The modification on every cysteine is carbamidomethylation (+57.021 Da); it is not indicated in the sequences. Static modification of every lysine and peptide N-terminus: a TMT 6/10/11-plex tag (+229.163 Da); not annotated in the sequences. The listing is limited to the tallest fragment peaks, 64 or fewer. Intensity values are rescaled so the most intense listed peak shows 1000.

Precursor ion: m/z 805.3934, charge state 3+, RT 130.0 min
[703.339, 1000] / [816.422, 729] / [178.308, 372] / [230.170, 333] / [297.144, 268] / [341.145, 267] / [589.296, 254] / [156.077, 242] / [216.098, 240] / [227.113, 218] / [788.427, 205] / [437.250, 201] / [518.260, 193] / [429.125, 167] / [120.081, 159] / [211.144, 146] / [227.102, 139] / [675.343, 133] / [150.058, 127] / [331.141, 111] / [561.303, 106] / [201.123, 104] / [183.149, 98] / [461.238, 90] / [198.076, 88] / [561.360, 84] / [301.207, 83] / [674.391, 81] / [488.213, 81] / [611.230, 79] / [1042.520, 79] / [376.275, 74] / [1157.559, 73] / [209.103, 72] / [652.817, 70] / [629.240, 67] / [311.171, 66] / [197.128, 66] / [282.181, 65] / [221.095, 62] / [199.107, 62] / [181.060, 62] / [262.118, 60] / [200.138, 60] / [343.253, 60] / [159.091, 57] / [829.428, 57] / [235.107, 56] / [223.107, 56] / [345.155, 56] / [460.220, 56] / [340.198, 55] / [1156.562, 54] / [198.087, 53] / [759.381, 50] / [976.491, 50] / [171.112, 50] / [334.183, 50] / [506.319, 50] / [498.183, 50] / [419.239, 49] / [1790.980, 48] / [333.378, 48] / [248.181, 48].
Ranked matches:
1) ACGANLPENFSISQIFSQAM, 0.99
Modifications: only the fixed ones; Calculated monoisotopic mass: 2413.1609 Da; Precursor error: -1.0 ppm; Share of listed intensity explained: 49%; Bonds covered: 10 of 19; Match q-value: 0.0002; Source protein: Bifunctional epoxide hydrolase 2 (Ephx2, P34914); Neutral mass: 2413.158 Da; Order not shown by the fragments: P7-E8, F10-Q18
Peak annotations:
* 150.058 = y1
* 221.095 = y2
* 301.207 = b1
* 461.238 = b2
* 518.260 = b3
* 589.296 = b4
* 703.339 = b5
* 816.422 = b6
* 1042.520 = b8
* 1156.562 = b9
* 331.141 = y3-H2O
* 561.303 = a4
* 675.343 = a5
* 788.427 = a6
* 341.145 = internal-PEN
* 488.213 = internal-PENF
* 120.081 = imm(F)
* 230.170 = tag ion
* 1157.559 = b9 isotope

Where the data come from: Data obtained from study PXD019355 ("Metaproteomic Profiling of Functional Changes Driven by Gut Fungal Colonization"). The biological source of the sample is Mus musculus. Gnotobiotic mice were colonized with a bacterial consortium, a fungal consortium, both, or kept germ-free to study how gut fungi change the host proteome. Jejunal tissue was analysed with TMT 6-plex labelling, with several samples mixed in each run. Experimental condition: material: jejunal tissue. The peptides result from digestion with trypsin. Which instrument and fragmentation? Orbitrap Fusion Lumos and HCD.